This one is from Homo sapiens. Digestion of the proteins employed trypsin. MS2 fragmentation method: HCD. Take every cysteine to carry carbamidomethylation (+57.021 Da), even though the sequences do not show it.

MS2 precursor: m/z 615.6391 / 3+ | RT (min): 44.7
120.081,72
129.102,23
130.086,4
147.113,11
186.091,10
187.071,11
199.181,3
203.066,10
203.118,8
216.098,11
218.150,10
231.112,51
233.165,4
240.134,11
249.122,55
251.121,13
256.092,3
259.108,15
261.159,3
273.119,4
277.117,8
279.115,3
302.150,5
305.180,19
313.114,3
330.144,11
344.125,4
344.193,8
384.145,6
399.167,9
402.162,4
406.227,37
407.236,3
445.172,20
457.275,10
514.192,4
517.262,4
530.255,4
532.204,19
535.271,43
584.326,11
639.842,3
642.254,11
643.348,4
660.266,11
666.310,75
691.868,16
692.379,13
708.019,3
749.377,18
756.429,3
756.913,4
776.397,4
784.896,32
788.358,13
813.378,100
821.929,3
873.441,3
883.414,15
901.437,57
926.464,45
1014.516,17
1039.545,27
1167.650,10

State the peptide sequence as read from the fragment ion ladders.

The 3+ precursor ion, m/z 615.6391, has neutral mass 1843.895 Da.

y ions read from the C-terminal end; the starting point is water plus a proton (19.018):
y1 147.113: +128.095 = K
y2 218.150: +71.037 = A
y3 305.180: +87.030 = S
y4 406.227: +101.047 = T
y5 535.271: +129.044 = E
y6 666.310: +131.039 = M
y7 813.378: +147.068 = F
y8 926.464: +113.086 = L/I
y9 1039.545: +113.081 = L/I
y10 1167.650: +128.105 = K
From the last y ion to the intact peptide (MH+): 677.25 = a gap, left open

So far the sequence reads {677.25}KLLFMETSAK, with masses in place of the unread parts. L is written for L/I.

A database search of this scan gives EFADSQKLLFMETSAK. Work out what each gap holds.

677.25 Da is EFADSQ, whose residues add up to 677.266.
Whole peptide: calculated 1843.903 Da, measured 1843.895.

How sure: 99%
What each peak is: imm F at 120.08; y1-18 at 129.10; y1-17 at 130.09; y1 at 147.11; int. AD at 187.07; int. DS at 203.07; int. SQ at 216.10; y2 at 218.15; int. LF-28 at 233.17; a2 at 249.12; int. FM-28 at 251.12; b2-18 at 259.11; int. LF at 261.16; b2 at 277.12; int. FM at 279.12; y3 at 305.18; b3-18 at 330.14; int. SQK at 344.19; int. ADSQ at 402.16; y4 at 406.23; b4-18 at 445.17; int. SQKL at 457.28; y5-18 at 517.26; b5-18 at 532.20; y5 at 535.27; y10(2+) at 584.33; y11-17(2+) at 639.84; b6-18 at 660.27; y6 at 666.31; y12(2+) at 691.87; y13(2+) at 749.38; y14-17(2+) at 776.40; y14(2+) at 784.90; b7-18 at 788.36; y7 at 813.38; b8-18 at 901.44; y8 at 926.46; b9-18 at 1014.52; y9 at 1039.55; y10 at 1167.65